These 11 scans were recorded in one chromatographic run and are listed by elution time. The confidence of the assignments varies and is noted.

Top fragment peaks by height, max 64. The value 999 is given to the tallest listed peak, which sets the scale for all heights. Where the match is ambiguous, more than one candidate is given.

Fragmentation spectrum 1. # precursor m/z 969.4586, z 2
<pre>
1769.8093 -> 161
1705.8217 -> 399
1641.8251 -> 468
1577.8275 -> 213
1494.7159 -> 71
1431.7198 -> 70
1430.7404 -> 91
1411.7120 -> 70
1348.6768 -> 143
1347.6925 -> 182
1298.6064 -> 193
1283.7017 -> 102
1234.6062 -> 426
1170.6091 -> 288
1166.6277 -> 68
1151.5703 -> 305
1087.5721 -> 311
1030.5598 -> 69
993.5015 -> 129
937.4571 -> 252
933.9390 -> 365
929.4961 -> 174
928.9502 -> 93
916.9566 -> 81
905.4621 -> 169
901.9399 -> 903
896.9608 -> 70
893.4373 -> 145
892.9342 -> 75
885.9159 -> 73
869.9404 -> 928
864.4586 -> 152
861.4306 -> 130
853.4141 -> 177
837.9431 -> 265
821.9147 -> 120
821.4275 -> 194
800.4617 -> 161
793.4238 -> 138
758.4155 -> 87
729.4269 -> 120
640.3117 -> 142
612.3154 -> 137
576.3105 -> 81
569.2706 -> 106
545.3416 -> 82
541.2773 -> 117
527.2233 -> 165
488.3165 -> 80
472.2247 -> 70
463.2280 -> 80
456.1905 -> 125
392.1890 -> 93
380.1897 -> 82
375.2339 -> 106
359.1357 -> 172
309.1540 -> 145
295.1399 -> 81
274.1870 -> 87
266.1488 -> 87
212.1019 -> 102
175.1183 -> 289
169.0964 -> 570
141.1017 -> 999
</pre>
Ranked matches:
#1 APPNMIM[+31.9898]GTEAGTM[+15.9949]LTVR: 85%
#2 APPNM[+31.9898]IMGTEAGTM[+15.9949]LTVR: 5%
Precursor error: -1.6 ppm
Peak assignments, taking the likeliest candidate: 175.1183 = y1 | 274.1870 = y2 | 375.2339 = y3 | 488.3165 = y4 | 793.4238 = y7 | 864.4586 = y8 | 993.5015 = y9 | 1151.5703 = y11 | 1769.8093 = y16 | 933.9390 = y17^2+ | 169.0964 = b2 | 266.1488 = b3 | 380.1897 = b4 | 729.4269 = y7-CH4SO | 800.4617 = y8-CH4SO | 929.4961 = y9-CH4SO | 1087.5721 = y11-CH4SO | 1494.7159 = y14-CH4SO | 1705.8217 = y16-CH4SO | 901.9399 = y17-CH4SO^2+ | 141.1017 = a2 | 937.4571 = prec-CH4SO^2+ | 309.1540 = int(PPN)

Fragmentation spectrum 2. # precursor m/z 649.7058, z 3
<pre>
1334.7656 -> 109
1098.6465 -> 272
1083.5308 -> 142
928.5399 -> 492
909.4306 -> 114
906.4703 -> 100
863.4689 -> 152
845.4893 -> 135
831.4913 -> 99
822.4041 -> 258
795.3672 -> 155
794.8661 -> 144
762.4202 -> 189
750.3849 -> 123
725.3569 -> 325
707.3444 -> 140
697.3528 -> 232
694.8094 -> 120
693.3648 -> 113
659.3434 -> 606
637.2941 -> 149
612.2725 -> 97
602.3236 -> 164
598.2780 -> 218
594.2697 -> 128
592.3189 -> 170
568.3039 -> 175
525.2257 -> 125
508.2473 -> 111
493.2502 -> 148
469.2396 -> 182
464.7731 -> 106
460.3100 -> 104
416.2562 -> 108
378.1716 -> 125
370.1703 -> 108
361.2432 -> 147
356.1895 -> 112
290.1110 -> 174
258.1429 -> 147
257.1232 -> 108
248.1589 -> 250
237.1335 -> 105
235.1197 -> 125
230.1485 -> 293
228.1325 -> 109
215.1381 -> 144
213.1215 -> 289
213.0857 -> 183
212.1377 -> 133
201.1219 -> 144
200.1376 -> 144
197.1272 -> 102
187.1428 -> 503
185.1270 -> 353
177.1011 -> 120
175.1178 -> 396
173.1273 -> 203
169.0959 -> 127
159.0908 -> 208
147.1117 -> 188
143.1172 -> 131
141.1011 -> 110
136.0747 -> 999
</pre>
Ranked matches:
#1 [+57.0215]-VTGAQVHVGIPASNVVITK: 40%
#2 VTGAQVH[+57.0215]VGIPASNVVITK: 15%
Peak assignments, taking the likeliest candidate: 147.1117 = y1 | 248.1589 = y2 | 361.2432 = y3 | 460.3100 = y4 | 831.4913 = y8 | 928.5399 = y9 | 464.7731 = y9^2+ | 1098.6465 = y11 | 1334.7656 = y13 | 845.4893 = y17^2+ | 258.1429 = b2 | 750.3849 = b7 | 906.4703 = b9 | 230.1485 = a2 | 257.1232 = int(GAQ) | 356.1895 = int(GAQV) | 370.1703 = int(PASN) | 469.2396 = int(PASNV) | 568.3039 = int(PASNVV)

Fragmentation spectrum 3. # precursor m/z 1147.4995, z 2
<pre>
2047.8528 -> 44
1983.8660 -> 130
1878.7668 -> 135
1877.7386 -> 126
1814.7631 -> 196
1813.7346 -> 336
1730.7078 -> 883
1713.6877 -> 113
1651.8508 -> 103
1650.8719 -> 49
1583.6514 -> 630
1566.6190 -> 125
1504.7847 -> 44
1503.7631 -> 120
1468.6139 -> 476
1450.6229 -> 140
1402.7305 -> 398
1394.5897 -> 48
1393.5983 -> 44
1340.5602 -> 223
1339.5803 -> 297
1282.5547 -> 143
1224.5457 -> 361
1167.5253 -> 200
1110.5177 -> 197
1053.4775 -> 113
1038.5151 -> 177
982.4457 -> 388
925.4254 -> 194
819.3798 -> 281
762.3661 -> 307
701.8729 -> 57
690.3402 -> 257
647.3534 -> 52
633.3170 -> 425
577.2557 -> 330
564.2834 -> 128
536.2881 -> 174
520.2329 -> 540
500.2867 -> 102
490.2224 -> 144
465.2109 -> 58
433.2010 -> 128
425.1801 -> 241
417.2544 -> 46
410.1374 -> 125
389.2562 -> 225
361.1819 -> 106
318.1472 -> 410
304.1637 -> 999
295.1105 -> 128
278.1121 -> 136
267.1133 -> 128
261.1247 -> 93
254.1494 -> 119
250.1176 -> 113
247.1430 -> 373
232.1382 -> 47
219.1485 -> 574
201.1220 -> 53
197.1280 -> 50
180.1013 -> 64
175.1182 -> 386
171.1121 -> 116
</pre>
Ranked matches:
#1 FVGLM[+15.9949]FDEDNQYELSEE[+57.0215]R: 70%
Peak assignments: 175.1182 = y1 | 361.1819 = y2 | 490.2224 = y3 | 577.2557 = y4 | 690.3402 = y5 | 819.3798 = y6 | 982.4457 = y7 | 1224.5457 = y9 | 1339.5803 = y10 | 1468.6139 = y11 | 1583.6514 = y12 | 1730.7078 = y13 | 1877.7386 = y14 | 2047.8528 = y16 | 247.1430 = b2 | 304.1637 = b3 | 564.2834 = b5 | 1566.6190 = y12-NH3 | 1713.6877 = y13-NH3 | 1813.7346 = y14-CH4SO | 500.2867 = b5-CH4SO | 647.3534 = b6-CH4SO | 219.1485 = a2 | 536.2881 = a5 | 171.1121 = int(GL) | 201.1220 = int(LS) | 261.1247 = int(LM[+15.9949]) | 267.1133 = int(M[+15.9949]F-CO) | 295.1105 = int(M[+15.9949]F) | 318.1472 = int(GLM[+15.9949]) | 410.1374 = int(M[+15.9949]FD)

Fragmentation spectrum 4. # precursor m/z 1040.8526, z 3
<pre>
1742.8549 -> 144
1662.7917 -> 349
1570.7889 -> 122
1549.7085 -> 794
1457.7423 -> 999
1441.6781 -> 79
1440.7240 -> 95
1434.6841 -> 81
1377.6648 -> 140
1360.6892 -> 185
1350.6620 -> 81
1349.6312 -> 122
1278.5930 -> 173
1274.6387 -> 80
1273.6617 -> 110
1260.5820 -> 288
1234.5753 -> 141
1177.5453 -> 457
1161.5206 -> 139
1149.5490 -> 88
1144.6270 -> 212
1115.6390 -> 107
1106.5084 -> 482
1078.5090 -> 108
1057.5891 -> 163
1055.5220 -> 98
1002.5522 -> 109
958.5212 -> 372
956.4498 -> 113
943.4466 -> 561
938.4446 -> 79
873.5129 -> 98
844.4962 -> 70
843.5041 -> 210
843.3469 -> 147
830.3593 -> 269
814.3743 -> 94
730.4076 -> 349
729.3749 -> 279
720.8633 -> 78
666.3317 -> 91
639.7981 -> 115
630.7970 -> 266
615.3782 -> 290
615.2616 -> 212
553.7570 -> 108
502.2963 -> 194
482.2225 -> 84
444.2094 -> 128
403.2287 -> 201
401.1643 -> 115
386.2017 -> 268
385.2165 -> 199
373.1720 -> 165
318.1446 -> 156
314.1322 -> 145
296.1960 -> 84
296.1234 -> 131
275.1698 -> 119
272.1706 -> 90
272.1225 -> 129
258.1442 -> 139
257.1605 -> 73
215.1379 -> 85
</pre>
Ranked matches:
#1 SIDDRNELYATVGDLPSESVDIDLVQQK at M+1: 99%
Peak assignments: 275.1698 = y2 | 403.2287 = y3 | 502.2963 = y4 | 615.3782 = y5 | 730.4076 = y6 | 958.5212 = y8 | 1057.5891 = y9 | 1144.6270 = y10 | 1273.6617 = y11 | 1360.6892 = y12 | 1457.7423 = y13 | 729.3749 = y13^2+ | 830.3593 = b7 | 943.4466 = b8 | 1106.5084 = b9 | 553.7570 = b9^2+ | 1177.5453 = b10 | 1278.5930 = b11 | 639.7981 = b11^2+ | 1377.6648 = b12 | 1434.6841 = b13 | 1549.7085 = b14 | 1662.7917 = b15 | 257.1605 = y2-H2O | 258.1442 = y2-NH3 | 385.2165 = y3-H2O | 386.2017 = y3-NH3 | 1440.7240 = y13-NH3 | 720.8633 = y13-NH3^2+ | 1260.5820 = b11-H2O | 630.7970 = b11-H2O^2+ | 1078.5090 = a9 | 1149.5490 = a10 | 272.1225 = int(VGD) | 296.1234 = int(PSE-H2O) | 314.1322 = int(PSE) | 373.1720 = int(TVGD) | 401.1643 = int(PSES) | 615.2616 = int(PSESVD)

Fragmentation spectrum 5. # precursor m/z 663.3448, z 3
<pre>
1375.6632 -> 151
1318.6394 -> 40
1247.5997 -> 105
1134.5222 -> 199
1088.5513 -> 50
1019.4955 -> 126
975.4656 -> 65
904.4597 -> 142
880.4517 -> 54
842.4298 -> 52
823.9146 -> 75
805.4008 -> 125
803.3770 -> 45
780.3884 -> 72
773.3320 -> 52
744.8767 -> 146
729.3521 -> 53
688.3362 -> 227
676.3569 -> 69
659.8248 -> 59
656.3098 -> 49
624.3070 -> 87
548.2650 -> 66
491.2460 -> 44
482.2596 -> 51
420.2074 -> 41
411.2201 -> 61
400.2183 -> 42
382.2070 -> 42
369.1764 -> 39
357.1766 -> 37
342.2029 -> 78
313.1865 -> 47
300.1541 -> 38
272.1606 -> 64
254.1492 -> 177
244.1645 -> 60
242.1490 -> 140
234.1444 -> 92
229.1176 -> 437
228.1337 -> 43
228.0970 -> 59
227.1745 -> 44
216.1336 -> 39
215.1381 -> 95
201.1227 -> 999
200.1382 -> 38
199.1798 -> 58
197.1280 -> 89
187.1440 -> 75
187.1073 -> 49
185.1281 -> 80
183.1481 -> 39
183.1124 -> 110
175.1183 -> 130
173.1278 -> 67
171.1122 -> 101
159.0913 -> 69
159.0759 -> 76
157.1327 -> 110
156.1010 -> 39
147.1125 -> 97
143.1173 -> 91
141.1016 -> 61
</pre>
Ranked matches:
#1 DILSAIGALDDVEKAGE[+57.0215]SK: 45%
#2 DILSAIGALDDVEK[+57.0215]AGESK: 20%
Peak assignments, taking the likeliest candidate: 147.1125 = y1 | 234.1444 = y2 | 420.2074 = y3 | 548.2650 = y5 | 676.3569 = y6 | 805.4008 = y7 | 1019.4955 = y9 | 1134.5222 = y10 | 1247.5997 = y11 | 624.3070 = y11^2+ | 1318.6394 = y12 | 659.8248 = y12^2+ | 1375.6632 = y13 | 688.3362 = y13^2+ | 744.8767 = y14^2+ | 780.3884 = y15^2+ | 823.9146 = y16^2+ | 880.4517 = y17^2+ | 229.1176 = b2 | 342.2029 = b3 | 216.1336 = y2-H2O | 411.2201 = b4-H2O | 482.2596 = b5-H2O | 201.1227 = a2 | 143.1173 = int(IG-CO) | 157.1327 = int(AI-CO) | 159.0759 = int(SA) | 171.1122 = int(IG) | 185.1281 = int(AI) | 199.1798 = int(IL-CO) | 200.1382 = int(KA) | 227.1745 = int(IL) | 242.1490 = int(AIG) | 254.1492 = int(LSA-H2O) | 272.1606 = int(LSA) | 300.1541 = int(ALD) | 313.1865 = int(AIGA) | 357.1766 = int(GALD)

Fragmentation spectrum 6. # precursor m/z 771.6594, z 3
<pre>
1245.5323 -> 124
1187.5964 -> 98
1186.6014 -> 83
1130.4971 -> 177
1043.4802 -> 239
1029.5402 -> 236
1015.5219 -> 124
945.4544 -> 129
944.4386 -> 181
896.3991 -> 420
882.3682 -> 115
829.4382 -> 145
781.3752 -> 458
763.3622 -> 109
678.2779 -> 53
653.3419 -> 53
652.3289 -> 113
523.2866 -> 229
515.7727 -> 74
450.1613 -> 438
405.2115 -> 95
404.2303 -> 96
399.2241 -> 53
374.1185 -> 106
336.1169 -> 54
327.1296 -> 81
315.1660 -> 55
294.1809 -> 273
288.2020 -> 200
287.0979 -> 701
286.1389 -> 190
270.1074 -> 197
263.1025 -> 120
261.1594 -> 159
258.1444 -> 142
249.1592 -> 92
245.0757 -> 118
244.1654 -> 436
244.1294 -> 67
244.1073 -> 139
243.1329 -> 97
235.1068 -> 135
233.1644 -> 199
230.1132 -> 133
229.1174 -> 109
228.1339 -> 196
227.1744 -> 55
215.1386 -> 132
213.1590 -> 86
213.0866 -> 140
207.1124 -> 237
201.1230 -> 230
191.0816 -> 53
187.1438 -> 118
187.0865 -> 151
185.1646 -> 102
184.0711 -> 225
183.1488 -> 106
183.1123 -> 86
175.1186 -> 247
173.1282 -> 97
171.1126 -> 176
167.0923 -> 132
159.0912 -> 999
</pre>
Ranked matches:
#1 [+57.0215]-NDYIDFGWDSFDEETQFK: 70%
#2 ND[+57.0215]YIDFGWDSFDEETQFK: 5%
Peak assignments, taking the likeliest candidate: 294.1809 = y2 | 523.2866 = y4 | 652.3289 = y5 | 781.3752 = y6 | 896.3991 = y7 | 1130.4971 = y9 | 1245.5323 = y10 | 287.0979 = b2 | 450.1613 = b3 | 678.2779 = b5 | 882.3682 = b7 | 404.2303 = y3-H2O | 405.2115 = y3-NH3 | 763.3622 = y6-H2O | 201.1230 = int(ID-CO) | 207.1124 = int(SF-CO) | 229.1174 = int(ID) | 230.1132 = int(TQ) | 235.1068 = int(SF) | 244.1073 = int(GW) | 245.0757 = int(DE) | 263.1025 = int(DF) | 374.1185 = int(DEE) | 159.0912 = W immonium

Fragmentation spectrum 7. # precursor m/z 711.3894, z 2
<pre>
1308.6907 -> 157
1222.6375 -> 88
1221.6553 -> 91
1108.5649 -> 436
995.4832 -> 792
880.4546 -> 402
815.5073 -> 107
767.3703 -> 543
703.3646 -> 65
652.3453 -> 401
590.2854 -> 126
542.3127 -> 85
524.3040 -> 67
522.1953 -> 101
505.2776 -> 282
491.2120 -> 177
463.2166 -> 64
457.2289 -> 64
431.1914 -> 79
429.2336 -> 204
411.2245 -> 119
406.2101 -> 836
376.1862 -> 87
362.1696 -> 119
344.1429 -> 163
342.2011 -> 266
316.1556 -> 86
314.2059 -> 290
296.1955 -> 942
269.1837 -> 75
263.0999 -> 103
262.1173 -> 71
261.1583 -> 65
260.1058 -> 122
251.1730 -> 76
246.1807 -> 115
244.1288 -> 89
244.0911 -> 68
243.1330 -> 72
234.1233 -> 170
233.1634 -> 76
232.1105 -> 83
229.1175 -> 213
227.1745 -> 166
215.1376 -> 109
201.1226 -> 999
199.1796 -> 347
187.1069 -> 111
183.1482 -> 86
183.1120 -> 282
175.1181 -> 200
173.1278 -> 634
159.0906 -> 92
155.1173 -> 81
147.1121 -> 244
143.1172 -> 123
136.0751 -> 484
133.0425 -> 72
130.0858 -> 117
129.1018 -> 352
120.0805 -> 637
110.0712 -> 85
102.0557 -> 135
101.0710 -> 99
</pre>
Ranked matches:
#1 ISLLDIDFVC[+57.0215]VK: 75%
Peak assignments: 147.1121 = y1 | 246.1807 = y2 | 406.2101 = y3 | 505.2776 = y4 | 652.3453 = y5 | 767.3703 = y6 | 880.4546 = y7 | 995.4832 = y8 | 1108.5649 = y9 | 1221.6553 = y10 | 1308.6907 = y11 | 201.1226 = b2 | 314.2059 = b3 | 542.3127 = b5 | 129.1018 = y1-H2O | 130.0858 = y1-NH3 | 183.1120 = b2-H2O | 296.1955 = b3-H2O | 524.3040 = b5-H2O | 173.1278 = a2 | 199.1796 = int(LL-CO) | 227.1745 = int(LL) | 229.1175 = int(LD) | 232.1105 = int(VC[+57.0215]-CO) | 260.1058 = int(VC[+57.0215]) | 263.0999 = int(DF) | 342.2011 = int(LLD) | 344.1429 = int(DID) | 362.1696 = int(DFV) | 376.1862 = int(IDF) | 429.2336 = int(SLLD) | 457.2289 = int(LDID) | 491.2120 = int(DIDF) | 522.1953 = int(DFVC[+57.0215]) | 120.0805 = F immonium | 133.0425 = C(cam) immonium

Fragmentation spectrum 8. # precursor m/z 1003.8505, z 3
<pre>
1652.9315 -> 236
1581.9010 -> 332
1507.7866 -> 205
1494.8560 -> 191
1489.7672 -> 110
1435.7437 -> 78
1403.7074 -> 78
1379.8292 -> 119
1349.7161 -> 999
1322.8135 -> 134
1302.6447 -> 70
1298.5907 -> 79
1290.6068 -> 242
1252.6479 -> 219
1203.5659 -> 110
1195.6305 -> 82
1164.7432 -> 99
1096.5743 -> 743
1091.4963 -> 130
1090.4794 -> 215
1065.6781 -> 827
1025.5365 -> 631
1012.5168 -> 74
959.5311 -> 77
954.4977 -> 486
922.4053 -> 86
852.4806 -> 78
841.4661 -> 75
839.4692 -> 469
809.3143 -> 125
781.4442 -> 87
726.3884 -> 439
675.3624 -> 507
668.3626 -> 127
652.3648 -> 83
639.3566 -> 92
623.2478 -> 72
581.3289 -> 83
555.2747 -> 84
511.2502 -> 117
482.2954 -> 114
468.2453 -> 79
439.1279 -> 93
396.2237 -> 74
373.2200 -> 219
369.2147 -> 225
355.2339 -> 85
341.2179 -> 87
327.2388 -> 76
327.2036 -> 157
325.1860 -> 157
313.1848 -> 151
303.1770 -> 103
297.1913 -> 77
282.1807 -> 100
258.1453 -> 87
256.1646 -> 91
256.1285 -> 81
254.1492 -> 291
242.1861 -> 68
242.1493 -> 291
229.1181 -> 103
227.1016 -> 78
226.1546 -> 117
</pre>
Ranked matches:
#1 LSPAIGELAC[+57.0215]YDIVGTPGVAADLSH[+15.9949]IPTR: 70%
Peak assignments: 373.2200 = y3 | 639.3566 = y5 | 726.3884 = y6 | 839.4692 = y7 | 954.4977 = y8 | 1025.5365 = y9 | 1096.5743 = y10 | 1195.6305 = y11 | 1252.6479 = y12 | 1349.7161 = y13 | 675.3624 = y13^2+ | 1507.7866 = y15 | 369.2147 = b4 | 482.2954 = b5 | 668.3626 = b7 | 781.4442 = b8 | 852.4806 = b9 | 1012.5168 = b10 | 1290.6068 = b12 | 1489.7672 = y15-H2O | 341.2179 = a4 | 229.1181 = int(DI) | 242.1493 = int(AIG) | 254.1492 = int(PGV) | 256.1285 = int(SPA) | 258.1453 = int(VGT) | 282.1807 = int(PAI) | 325.1860 = int(PGVA) | 396.2237 = int(PGVAA) | 439.1279 = int(C[+57.0215]YD) | 468.2453 = int(PAIGE) | 511.2502 = int(PGVAAD) | 581.3289 = int(PAIGEL)

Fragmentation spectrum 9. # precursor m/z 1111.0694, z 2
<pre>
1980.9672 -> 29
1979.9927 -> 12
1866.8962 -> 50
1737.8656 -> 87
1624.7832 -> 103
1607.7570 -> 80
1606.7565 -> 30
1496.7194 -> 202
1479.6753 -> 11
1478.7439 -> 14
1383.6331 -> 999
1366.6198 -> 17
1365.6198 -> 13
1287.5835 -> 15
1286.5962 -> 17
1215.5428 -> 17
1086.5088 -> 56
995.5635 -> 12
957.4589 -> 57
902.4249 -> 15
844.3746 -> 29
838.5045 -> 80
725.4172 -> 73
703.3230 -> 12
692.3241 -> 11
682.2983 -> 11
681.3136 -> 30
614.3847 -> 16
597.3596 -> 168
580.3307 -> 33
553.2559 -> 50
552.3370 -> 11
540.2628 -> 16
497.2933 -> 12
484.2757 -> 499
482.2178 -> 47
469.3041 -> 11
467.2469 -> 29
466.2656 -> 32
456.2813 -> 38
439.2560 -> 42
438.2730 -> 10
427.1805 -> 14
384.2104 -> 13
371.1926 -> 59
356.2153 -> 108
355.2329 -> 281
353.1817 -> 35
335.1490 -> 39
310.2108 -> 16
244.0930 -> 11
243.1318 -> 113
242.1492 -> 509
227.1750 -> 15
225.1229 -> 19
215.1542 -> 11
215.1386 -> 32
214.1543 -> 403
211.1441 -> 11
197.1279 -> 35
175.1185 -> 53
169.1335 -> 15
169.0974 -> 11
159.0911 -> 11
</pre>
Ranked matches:
#1 [+57.0215]-ALLELQLPAEELYQAFC[+57.0215]R: 70%
Peak assignments: 175.1185 = y1 | 335.1490 = y2 | 482.2178 = y3 | 553.2559 = y4 | 681.3136 = y5 | 844.3746 = y6 | 957.4589 = y7 | 1086.5088 = y8 | 1215.5428 = y9 | 1383.6331 = y11 | 692.3241 = y11^2+ | 1496.7194 = y12 | 1624.7832 = y13 | 1737.8656 = y14 | 1866.8962 = y15 | 1979.9927 = y16 | 242.1492 = b2 | 355.2329 = b3 | 484.2757 = b4 | 597.3596 = b5 | 725.4172 = b6 | 838.5045 = b7 | 1365.6198 = y11-H2O | 1606.7565 = y13-H2O | 1607.7570 = y13-NH3 | 466.2656 = b4-H2O | 214.1543 = a2 | 456.2813 = a4 | 169.0974 = int(PA) | 211.1441 = int(LP) | 215.1386 = int(LE-CO) | 225.1229 = int(LE-H2O) | 227.1750 = int(LL) | 243.1318 = int(LE) | 353.1817 = int(ELQ-H2O) | 356.2153 = int(LLE) | 371.1926 = int(ELQ) | 427.1805 = int(PAEE) | 469.3041 = int(LLEL) | 540.2628 = int(PAEEL) | 1366.6198 = y11-H2O 13C

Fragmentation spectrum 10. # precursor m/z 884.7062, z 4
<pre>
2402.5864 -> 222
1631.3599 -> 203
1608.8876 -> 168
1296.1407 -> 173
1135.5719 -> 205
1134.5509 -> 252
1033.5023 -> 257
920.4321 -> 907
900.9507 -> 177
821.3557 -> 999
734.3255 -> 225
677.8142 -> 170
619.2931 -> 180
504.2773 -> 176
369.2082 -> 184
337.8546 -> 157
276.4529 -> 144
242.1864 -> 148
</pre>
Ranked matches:
#1 AITTIQSQLTSC[+57.0215]AGSLSQAAGVAALTLVSDDELSR at M+1: 60%
Peak assignments: 504.2773 = y4 | 619.2931 = y5 | 734.3255 = y6 | 821.3557 = y7 | 920.4321 = y8 | 1033.5023 = y9 | 1134.5509 = y10 | 369.2082 = b4-H2O

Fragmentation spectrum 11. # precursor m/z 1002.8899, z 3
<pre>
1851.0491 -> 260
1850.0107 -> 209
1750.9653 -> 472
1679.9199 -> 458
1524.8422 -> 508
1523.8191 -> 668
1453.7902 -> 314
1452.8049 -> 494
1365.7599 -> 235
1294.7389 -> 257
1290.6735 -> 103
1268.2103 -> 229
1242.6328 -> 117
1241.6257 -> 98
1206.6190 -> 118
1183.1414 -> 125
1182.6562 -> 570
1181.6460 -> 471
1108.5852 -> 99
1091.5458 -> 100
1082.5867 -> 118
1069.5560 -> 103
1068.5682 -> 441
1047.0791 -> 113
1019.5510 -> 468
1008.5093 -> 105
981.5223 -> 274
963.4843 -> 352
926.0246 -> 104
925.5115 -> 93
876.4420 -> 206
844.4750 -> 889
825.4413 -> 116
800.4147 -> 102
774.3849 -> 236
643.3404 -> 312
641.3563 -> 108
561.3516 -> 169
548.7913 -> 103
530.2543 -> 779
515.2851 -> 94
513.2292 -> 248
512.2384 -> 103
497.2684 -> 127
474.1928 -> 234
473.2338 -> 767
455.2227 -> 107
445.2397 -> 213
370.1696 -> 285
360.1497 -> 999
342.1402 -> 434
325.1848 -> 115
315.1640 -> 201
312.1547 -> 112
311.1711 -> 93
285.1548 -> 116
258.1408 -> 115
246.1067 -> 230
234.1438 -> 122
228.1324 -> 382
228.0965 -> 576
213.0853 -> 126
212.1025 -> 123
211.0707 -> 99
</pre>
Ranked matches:
#1 [+57.0215]-STNIGISLASGVVAGVASAIISHPADTLLSK: 70%
Peak assignments: 234.1438 = y2 | 561.3516 = y5 | 844.4750 = y8 | 981.5223 = y9 | 1068.5682 = y10 | 1181.6460 = y11 | 1294.7389 = y12 | 1365.7599 = y13 | 1452.8049 = y14 | 1523.8191 = y15 | 1679.9199 = y17 | 1750.9653 = y18 | 1850.0107 = y19 | 925.5115 = y19^2+ | 1047.0791 = y22^2+ | 1082.5867 = y23^2+ | 1182.6562 = y25^2+ | 246.1067 = b2 | 360.1497 = b3 | 473.2338 = b4 | 530.2543 = b5 | 643.3404 = b6 | 228.0965 = b2-H2O | 342.1402 = b3-H2O | 455.2227 = b4-H2O | 512.2384 = b5-H2O | 513.2292 = b5-NH3 | 825.4413 = b8-H2O | 445.2397 = a4 | 228.1324 = int(NI) | 285.1548 = int(NIG) | 315.1640 = int(ASGV)

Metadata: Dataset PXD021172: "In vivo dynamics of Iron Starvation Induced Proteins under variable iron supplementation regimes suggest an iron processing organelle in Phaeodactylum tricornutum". Material from Phaeodactylum tricornutum was analysed. Sample details: material: cells. The peptides result from digestion with trypsin. Mass spectrometer: Q Exactive Plus.